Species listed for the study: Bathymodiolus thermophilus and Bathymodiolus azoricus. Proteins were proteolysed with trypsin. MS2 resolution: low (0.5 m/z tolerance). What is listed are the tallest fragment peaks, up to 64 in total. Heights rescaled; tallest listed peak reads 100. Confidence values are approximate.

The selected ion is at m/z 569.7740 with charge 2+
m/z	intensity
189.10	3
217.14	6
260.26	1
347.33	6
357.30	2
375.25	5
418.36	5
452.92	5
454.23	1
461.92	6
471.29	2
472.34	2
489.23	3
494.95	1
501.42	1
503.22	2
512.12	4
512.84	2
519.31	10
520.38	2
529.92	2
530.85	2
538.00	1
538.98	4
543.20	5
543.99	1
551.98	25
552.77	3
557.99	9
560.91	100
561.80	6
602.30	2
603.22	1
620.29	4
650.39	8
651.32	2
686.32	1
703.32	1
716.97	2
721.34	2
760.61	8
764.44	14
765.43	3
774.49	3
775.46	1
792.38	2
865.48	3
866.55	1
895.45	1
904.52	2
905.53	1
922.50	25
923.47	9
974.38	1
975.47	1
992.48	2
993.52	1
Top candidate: DTGTNMTASLK (0.99)
Elemental formula: C45H79N13O19S
Precursor mass error: -0.1 ppm
Intensity explained: 70%
Backbone bonds with an ion: 8 of 10
Observed mass: 1137.533 Da
Residues whose order the peaks leave open: D1-T2, S9-L10
Fragment ions: 560.91 (p-H2O++), 922.50 (y9), 764.44 (y7), 519.31 (y5), 923.47 (y9 M+1), 650.39 (y6), 217.14 (b2), 347.33 (y3), 461.92 (y9++), 418.36 (y4), 375.25 (b4), 620.29 (b6), 765.43 (y7 M+1), 865.48 (y8), 489.23 (b5), 189.10 (a2), 774.49 (b8-H2O), 792.38 (b8), 357.30 (b4-H2O), 520.38 (y5 M+1), 651.32 (y6 M+1), 471.29 (b5-H2O), 992.48 (b10), 721.34 (b7), 866.55 (y8 M+1), 775.46 (b8-H2O M+1), 993.52 (b10 M+1)